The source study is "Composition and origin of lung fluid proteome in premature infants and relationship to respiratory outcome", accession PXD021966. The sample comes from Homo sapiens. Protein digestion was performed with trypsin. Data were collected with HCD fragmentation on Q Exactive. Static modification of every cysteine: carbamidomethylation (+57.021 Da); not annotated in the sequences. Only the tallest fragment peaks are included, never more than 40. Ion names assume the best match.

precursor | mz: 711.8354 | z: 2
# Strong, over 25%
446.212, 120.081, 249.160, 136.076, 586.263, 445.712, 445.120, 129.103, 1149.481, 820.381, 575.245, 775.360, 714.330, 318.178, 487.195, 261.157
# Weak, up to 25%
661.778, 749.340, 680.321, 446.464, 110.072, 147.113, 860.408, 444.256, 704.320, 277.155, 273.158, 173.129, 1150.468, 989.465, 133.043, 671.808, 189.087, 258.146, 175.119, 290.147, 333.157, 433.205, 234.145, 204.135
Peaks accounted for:
261.16: y2 +KN
318.18: y3 +G
433.21: y4 +D
749.34: y7 +TNT
820.38: y8 +A
333.16: b3 +QGF
487.20: b5-17
586.26: b6-17
120.08: imm. F
Potential peptides:
  QGFGNVATNTDGKN 0.99
Mods: none; Molecular formula: C58H91N19O23; Precursor error: +1.9 ppm; Explained intensity: 26%; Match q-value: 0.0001; Species: Homo sapiens; Neutral mass: 1421.656 Da